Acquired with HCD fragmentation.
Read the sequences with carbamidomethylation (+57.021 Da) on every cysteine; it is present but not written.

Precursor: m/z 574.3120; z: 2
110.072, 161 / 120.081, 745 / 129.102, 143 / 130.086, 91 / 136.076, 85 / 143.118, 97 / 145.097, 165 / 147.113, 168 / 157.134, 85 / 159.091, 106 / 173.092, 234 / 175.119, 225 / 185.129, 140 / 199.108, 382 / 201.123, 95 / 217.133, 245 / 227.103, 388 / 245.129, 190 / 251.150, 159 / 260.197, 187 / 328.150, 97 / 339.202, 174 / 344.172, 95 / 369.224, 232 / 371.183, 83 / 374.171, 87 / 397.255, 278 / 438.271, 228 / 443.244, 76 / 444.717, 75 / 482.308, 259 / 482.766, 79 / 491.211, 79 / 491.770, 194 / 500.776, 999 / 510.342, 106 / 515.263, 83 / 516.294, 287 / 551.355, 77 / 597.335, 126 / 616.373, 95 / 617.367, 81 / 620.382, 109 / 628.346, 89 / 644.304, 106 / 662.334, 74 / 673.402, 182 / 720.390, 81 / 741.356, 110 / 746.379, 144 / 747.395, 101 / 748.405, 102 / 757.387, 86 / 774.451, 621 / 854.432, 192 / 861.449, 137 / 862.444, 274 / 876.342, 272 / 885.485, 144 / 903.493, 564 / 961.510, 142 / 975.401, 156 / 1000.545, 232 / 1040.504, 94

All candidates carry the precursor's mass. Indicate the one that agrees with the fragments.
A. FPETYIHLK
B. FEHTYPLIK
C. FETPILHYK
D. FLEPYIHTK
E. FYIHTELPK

It's A: FPETYIHLK. b and y ions matched to peaks: 12 for A, 5 for B, 4 for C, 3 for D and 4 for E.

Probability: 0.99
Fragment ions: y1 147.113; y2 260.197; y3 397.255; y4 510.342; y5 673.402; y6 774.451; y7 903.493; y8 1000.545; y8^2 500.776; b2 245.129; b3 374.171; b7^2 444.717; y1-H2O 129.102; y1-NH3 130.086; y7-H2O 885.485; y7-H2O^2 443.244; y8-H2O^2 491.770; a2 217.133; int. PE-CO 199.108; int. PE 227.103; int. IH 251.150; int. PET 328.150; int. PETY 491.211; int. TYIH 515.263; int. PETYIH 741.356; Imm-H 110.072; Imm-F 120.081; Imm-Y 136.076